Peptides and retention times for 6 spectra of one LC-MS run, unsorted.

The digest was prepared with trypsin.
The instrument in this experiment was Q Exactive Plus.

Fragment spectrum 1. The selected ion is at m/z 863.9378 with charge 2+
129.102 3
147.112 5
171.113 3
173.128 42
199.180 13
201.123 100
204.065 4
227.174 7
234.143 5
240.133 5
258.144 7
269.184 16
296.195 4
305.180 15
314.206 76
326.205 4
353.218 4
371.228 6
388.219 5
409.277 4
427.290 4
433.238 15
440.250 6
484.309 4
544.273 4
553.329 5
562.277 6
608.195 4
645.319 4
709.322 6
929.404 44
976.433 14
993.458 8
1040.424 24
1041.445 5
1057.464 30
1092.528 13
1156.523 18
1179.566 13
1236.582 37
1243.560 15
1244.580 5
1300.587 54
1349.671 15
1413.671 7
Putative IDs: {"SLLLGSVQGYM[Oxidation]EQASK": "99%"}
Fragment ions:
129.102 3 y1-H2O
147.112 5 y1
171.113 3 internal LG
173.128 42 a2
199.180 13 internal LL-CO
201.123 100 b2
204.065 4 ?
227.174 7 internal LL
234.143 5 y2
240.133 5 internal LGS-H2O
258.144 7 internal LGS
269.184 16 ?
296.195 4 b3-H2O
305.180 15 y3
314.206 76 b3
326.205 4 ?
353.218 4 ?
371.228 6 internal LLGS
388.219 5 ?
409.277 4 b4-H2O
427.290 4 b4
433.238 15 y4
440.250 6 ?
484.309 4 b5
544.273 4 y5-H2O
553.329 5 b6-H2O
562.277 6 y5
608.195 4 ?
645.319 4 y6-CH4SO
709.322 6 y6
929.404 44 y8
976.433 14 ?
993.458 8 y9-CH4SO
1040.424 24 y9-NH3
1041.445 5 ?
1057.464 30 y9
1092.528 13 y10-CH4SO
1156.523 18 y10
1179.566 13 y11-CH4SO
1236.582 37 y12-CH4SO
1243.560 15 y11
1244.580 5 ?
1300.587 54 y12
1349.671 15 y13-CH4SO
1413.671 7 y13
Recorded at 102.4 min

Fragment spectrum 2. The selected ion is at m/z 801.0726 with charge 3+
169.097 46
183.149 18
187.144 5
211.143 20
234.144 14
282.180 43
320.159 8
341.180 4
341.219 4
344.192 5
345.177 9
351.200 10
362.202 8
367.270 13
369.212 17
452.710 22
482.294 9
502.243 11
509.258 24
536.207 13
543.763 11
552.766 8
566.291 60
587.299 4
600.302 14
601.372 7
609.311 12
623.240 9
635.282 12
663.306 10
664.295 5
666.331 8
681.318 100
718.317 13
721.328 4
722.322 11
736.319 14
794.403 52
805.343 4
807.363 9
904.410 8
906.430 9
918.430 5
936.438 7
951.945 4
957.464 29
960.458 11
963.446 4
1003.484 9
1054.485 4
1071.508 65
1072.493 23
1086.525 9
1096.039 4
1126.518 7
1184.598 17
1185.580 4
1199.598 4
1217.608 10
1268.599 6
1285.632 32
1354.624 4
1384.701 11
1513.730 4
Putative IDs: {"IPALSPGDHEVTINYLN[Deamidated]GFQSK": "98%"}
Fragment ions:
169.097 46 internal PA
183.149 18 a2
187.144 5 ?
211.143 20 b2
234.144 14 y2
282.180 43 b3
320.159 8 ?
341.180 4 ?
341.219 4 ?
344.192 5 y3-H2O
345.177 9 y3-NH3
351.200 10 ?
362.202 8 y3
367.270 13 ?
369.212 17 internal PALS
452.710 22 ?
482.294 9 b5
502.243 11 ?
509.258 24 b10²⁺
536.207 13 internal PGDHE
543.763 11 ?
552.766 8 ?
566.291 60 y5
587.299 4 ?
600.302 14 b12-H2O²⁺
601.372 7 ?
609.311 12 b12²⁺
623.240 9 ?
635.282 12 ?
663.306 10 y6-H2O
664.295 5 y6-NH3
666.331 8 ?
681.318 100 y6
718.317 13 ?
721.328 4 ?
722.322 11 ?
736.319 14 ?
794.403 52 y7
805.343 4 ?
807.363 9 ?
904.410 8 ?
906.430 9 ?
918.430 5 ?
936.438 7 ?
951.945 4 y17-NH3²⁺
957.464 29 y8
960.458 11 y17²⁺
963.446 4 ?
1003.484 9 ?
1054.485 4 y9-NH3
1071.508 65 y9
1072.493 23 ?
1086.525 9 ?
1096.039 4 y20²⁺
1126.518 7 ?
1184.598 17 y10
1185.580 4 ?
1199.598 4 b12-H2O
1217.608 10 b12
1268.599 6 y11-NH3
1285.632 32 y11
1354.624 4 ?
1384.701 11 y12
1513.730 4 ?
Recorded at 120.1 min

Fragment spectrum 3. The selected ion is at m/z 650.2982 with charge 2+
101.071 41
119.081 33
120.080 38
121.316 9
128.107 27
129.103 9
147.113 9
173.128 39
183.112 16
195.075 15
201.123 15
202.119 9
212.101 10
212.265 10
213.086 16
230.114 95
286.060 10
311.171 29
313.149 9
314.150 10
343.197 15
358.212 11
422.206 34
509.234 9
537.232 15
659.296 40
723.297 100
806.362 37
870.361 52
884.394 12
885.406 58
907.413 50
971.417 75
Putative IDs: {"VTQTFGEN[Deamidated]M[Oxidation]QK": "95%"}
Fragment ions:
101.071 41 immonium Q
119.081 33 ?
120.080 38 immonium F
121.316 9 ?
128.107 27 ?
129.103 9 y1-H2O
147.113 9 y1
173.128 39 a2
183.112 16 b2-H2O
195.075 15 ?
201.123 15 b2
202.119 9 internal TQ-CO
212.101 10 internal TQ-H2O
212.265 10 ?
213.086 16 ?
230.114 95 internal TQ
286.060 10 ?
311.171 29 b3-H2O
313.149 9 ?
314.150 10 ?
343.197 15 ?
358.212 11 ?
422.206 34 y3
509.234 9 ?
537.232 15 y4
659.296 40 y6-CH4SO
723.297 100 y6
806.362 37 y7-CH4SO
870.361 52 y7
884.394 12 ?
885.406 58 ?
907.413 50 y8-CH4SO
971.417 75 y8
Recorded at 36.0 min

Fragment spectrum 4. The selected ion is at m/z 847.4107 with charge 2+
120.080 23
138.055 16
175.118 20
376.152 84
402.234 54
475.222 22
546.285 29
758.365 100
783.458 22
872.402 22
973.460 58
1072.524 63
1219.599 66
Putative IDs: {"DLM[Oxidation]VFVTNPDGSPASK": "99%"}
Fragment ions:
120.080 23 immonium F
138.055 16 ?
175.118 20 ?
376.152 84 b3
402.234 54 y4
475.222 22 b4
546.285 29 y6
758.365 100 y8
783.458 22 ?
872.402 22 y9
973.460 58 y10
1072.524 63 y11
1219.599 66 y12
Recorded at 95.9 min

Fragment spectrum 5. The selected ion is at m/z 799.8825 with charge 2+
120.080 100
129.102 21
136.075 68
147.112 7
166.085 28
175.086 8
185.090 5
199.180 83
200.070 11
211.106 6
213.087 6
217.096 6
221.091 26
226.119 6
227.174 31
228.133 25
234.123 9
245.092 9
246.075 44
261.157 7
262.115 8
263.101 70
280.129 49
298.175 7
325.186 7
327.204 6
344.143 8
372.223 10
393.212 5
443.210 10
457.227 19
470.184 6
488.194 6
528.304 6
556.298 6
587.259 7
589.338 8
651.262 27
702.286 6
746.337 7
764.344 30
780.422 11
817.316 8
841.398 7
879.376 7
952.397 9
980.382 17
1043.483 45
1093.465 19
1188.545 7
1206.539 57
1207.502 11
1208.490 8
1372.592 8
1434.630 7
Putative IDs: {"ILDDVKEDDYLNF": "99%"}
Fragment ions:
120.080 100 immonium F
129.102 21 ?
136.075 68 immonium Y
147.112 7 ?
166.085 28 y1
175.086 8 ?
185.090 5 ?
199.180 83 a2
200.070 11 ?
211.106 6 ?
213.087 6 ?
217.096 6 ?
221.091 26 ?
226.119 6 ?
227.174 31 b2
228.133 25 internal LN
234.123 9 ?
245.092 9 ?
246.075 44 ?
261.157 7 ?
262.115 8 y2-H2O
263.101 70 y2-NH3
280.129 49 y2
298.175 7 ?
325.186 7 ?
327.204 6 ?
344.143 8 internal LDD
372.223 10 ?
393.212 5 y3
443.210 10 internal LDDV
457.227 19 b4
470.184 6 ?
488.194 6 internal KEDD
528.304 6 a5
556.298 6 b5
587.259 7 ?
589.338 8 ?
651.262 27 ?
702.286 6 ?
746.337 7 ?
764.344 30 ?
780.422 11 ?
817.316 8 ?
841.398 7 ?
879.376 7 ?
952.397 9 ?
980.382 17 ?
1043.483 45 b9
1093.465 19 ?
1188.545 7 b10-H2O
1206.539 57 b10
1207.502 11 ?
1208.490 8 ?
1372.592 8 y11
1434.630 7 ?
Recorded at 127.6 min

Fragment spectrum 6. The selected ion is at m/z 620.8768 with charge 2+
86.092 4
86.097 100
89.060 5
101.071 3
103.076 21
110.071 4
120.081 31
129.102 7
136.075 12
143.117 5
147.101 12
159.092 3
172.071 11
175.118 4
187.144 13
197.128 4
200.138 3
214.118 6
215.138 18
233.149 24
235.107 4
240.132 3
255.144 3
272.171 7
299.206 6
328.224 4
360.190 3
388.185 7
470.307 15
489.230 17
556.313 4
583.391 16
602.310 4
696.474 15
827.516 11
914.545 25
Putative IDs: {"VGGISMLIVVPR": "99%"}
Fragment ions:
86.092 4 ?
86.097 100 immonium L/I
89.060 5 ?
101.071 3 ?
103.076 21 ?
110.071 4 ?
120.081 31 ?
129.102 7 a2
136.075 12 ?
143.117 5 ?
147.101 12 ?
159.092 3 ?
172.071 11 ?
175.118 4 y1
187.144 13 ?
197.128 4 internal VP
200.138 3 ?
214.118 6 b3
215.138 18 ?
233.149 24 ?
235.107 4 ?
240.132 3 ?
255.144 3 y2-NH3
272.171 7 y2
299.206 6 ?
328.224 4 ?
360.190 3 ?
388.185 7 ?
470.307 15 y4
489.230 17 ?
556.313 4 ?
583.391 16 y5
602.310 4 ?
696.474 15 y6
827.516 11 y7
914.545 25 y8
Recorded at 137.6 min